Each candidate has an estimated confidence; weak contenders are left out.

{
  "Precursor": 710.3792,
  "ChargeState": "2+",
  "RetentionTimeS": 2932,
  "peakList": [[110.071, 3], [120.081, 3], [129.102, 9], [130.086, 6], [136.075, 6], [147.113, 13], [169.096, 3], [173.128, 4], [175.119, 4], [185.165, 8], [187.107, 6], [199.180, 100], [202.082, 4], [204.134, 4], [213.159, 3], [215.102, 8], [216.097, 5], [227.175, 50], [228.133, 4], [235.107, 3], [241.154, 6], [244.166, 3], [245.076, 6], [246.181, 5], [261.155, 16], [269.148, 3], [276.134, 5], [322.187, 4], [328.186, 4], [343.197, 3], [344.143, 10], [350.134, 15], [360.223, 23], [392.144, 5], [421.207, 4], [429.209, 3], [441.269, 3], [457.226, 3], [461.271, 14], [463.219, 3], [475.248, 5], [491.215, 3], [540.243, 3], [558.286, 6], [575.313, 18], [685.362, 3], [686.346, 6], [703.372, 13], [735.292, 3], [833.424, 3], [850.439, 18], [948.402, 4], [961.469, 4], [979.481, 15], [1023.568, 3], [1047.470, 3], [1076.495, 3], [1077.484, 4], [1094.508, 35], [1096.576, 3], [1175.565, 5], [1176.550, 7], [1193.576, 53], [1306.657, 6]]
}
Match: IIVDEFQNTNVK
Conf.: 0.99
Next best: none
Mods: none | Intensity explained: 81% | Bonds covered: 11 of 11 | Protein: Glutathione reductase, mitochondrial (GSR, P00390) | Measured neutral mass: 1418.744 Da
Fragment annotation: 120.081 (imm F), 129.102 (y1-H2O), 130.086 (y1-NH3), 147.113 (y1), 185.165 (internal IV-CO), 187.107 (internal VD-CO), 199.180 (a2), 213.159 (internal IV), 215.102 (internal VD), 216.097 (internal NT), 227.175 (b2), 245.076 (internal DE), 246.181 (y2), 276.134 (internal FQ), 328.186 (internal IVD), 343.197 (y3-NH3), 344.143 (internal VDE), 360.223 (y3), 392.144 (internal DEF), 429.209 (internal NTNV), 441.269 (b4), 457.226 (internal IVDE), 461.271 (y4), 491.215 (internal VDEF), 558.286 (y5-NH3), 575.313 (y5), 685.362 (y6-H2O), 686.346 (y6-NH3), 703.372 (y6), 850.439 (y7), 961.469 (y8-H2O), 979.481 (y8), 1076.495 (y9-H2O), 1077.484 (y9-NH3), 1094.508 (y9), 1175.565 (y10-H2O), 1176.550 (y10-NH3), 1193.576 (y10), 1306.657 (y11)

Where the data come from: The biological material was derived from Homo sapiens. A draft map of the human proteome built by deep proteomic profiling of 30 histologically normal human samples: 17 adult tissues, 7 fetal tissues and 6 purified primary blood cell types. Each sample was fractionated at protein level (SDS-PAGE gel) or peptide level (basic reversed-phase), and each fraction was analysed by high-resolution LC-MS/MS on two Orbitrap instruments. Ions fragmented via HCD.